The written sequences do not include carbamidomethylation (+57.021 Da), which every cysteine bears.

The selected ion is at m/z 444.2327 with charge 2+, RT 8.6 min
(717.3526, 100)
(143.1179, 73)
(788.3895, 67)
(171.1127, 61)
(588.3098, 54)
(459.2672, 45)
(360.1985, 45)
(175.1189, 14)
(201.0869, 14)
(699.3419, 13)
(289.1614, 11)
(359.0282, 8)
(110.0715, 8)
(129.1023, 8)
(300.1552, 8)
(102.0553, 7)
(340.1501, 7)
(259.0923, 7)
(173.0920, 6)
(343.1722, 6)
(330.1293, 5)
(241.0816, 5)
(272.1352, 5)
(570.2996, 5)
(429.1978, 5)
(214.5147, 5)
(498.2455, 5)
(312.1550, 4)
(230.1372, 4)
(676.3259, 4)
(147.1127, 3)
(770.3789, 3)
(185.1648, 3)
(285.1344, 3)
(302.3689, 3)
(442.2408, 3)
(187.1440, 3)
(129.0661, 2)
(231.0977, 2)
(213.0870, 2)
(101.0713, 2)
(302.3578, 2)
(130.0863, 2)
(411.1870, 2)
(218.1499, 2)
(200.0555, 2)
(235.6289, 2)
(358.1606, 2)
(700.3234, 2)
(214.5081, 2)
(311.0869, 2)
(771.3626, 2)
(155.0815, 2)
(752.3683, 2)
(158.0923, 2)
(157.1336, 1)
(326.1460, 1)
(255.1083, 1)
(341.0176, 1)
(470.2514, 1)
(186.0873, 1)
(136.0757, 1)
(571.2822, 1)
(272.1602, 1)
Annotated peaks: 717.3526 = y(6); 143.1179 = a(2); 788.3895 = y(7); 171.1127 = b(2); 588.3098 = y(5); 459.2672 = y(4); 360.1985 = y(3); 175.1189 = y(1); 201.0869 = internal-AE; 699.3419 = y(6)-H2O; 289.1614 = y(2); 300.1552 = b(3); 102.0553 = imm. E; 340.1501 = internal-EEV-H2O; 259.0923 = internal-EE; 173.0920 = internal-AE-CO; 343.1722 = y(3)-NH3; 330.1293 = internal-AEE; 241.0816 = internal-EE-H2O; 272.1352 = y(2)-NH3; 570.2996 = y(5)-H2O; 429.1978 = b(4); 230.1372 = y(4) 2+; 770.3789 = y(7)-H2O; 442.2408 = y(4)-NH3; 231.0977 = internal-EE-CO; 411.1870 = b(4)-H2O; 358.1606 = internal-EEV; 700.3234 = y(6)-NH3; 771.3626 = y(7)-NH3; 158.0923 = y(1)-NH3; 186.0873 = internal-AN; 571.2822 = y(5)-NH3; 272.1602 = a(3)
First choice: VAEEVANR - 0.99
Modified residues: none; Precursor mass error: +0.0 ppm

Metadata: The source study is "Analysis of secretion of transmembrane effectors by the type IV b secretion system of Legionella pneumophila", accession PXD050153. The biological material was derived from Legionella pneumophila. The protease here was trypsin. Measured on Q Exactive (HCD).